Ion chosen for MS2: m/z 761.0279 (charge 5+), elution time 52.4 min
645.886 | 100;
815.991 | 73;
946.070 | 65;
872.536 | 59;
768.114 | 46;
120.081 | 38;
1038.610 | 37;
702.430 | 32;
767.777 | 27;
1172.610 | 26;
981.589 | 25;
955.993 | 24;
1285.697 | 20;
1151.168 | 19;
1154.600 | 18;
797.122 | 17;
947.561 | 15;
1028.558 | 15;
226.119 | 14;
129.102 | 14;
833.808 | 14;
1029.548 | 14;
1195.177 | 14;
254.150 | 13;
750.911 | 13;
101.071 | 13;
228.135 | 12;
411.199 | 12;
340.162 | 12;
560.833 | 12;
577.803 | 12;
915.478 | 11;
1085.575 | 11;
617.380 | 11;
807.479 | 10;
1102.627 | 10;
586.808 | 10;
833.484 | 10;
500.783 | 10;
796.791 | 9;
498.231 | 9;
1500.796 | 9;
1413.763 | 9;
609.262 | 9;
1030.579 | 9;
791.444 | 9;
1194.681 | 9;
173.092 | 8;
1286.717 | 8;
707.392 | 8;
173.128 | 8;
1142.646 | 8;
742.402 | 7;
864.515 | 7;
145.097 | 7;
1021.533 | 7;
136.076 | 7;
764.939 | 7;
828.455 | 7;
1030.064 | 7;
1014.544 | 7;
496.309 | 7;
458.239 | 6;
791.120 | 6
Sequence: ATVQLMRDLGSIQSPQNAFLLNLGLETLHLRVPR [0.99]
Mods: none; Elemental formula: C168H282N50O48S; Monoisotopic mass: 3800.0883 Da; Mass error: +3.9 ppm; Explained intensity: 81%; Cleavages seen: 19 of 33; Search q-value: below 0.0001; Protein's organism: Akkermansia muciniphila; Precursor neutral mass: 3800.103 Da; Residues the ladder does not order: A1-T2, V3-D8, L21-N22, T27-R34
Matched peaks: 645.89 [y11^2], 815.99 [y14^2], 946.07 [y16^2], 872.54 [y15^2], 768.11 [y20^3 13C], 120.08 [immonium F], 1038.61 [y18^2], 702.43 [y12^2], 767.78 [y20^3], 1172.61 [b11], 981.59 [y17^2], 955.99 [b18^2], 1285.70 [b12], 1151.17 [y20^2], 1154.60 [b11-H2O], 797.12 [y21^3 13C], 1028.56 [b9], 226.12 [int PQ], 1195.18 [y21^2 13C], 254.15 [b3-H2O], 101.07 [immonium Q], 228.14 [int VQ], 411.20 [int PQNA], 340.16 [int PQN], 560.83 [y9^2], 577.80 [b11-H2O^2], 915.48 [b8], 1085.58 [b10], 617.38 [y10^2], 807.48 [y14-NH3^2], 1102.63 [y19^2], 586.81 [b11^2], 796.79 [y21^3], 1500.80 [b14], 1413.76 [b13], 1194.68 [y21^2], 173.09 [b2], 707.39 [b13^2], 1142.65 [y20-NH3^2], 145.10 [a2], 496.31 [y8^2], 458.24 [b8^2]

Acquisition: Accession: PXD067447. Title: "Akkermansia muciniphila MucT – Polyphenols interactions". Organism(s): Akkermansia muciniphila ATCC BAA-835. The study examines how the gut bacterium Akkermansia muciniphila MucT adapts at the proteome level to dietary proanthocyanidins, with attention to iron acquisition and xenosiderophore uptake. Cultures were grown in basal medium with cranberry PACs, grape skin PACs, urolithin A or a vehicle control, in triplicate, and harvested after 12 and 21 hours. The sample: strain: MucT (ATCC BAA-835); material: cells; medium: basal medium; treatment: vehicle control; time: 12 h. Digestion enzyme: trypsin. Acquired on Orbitrap Exploris 480 with HCD.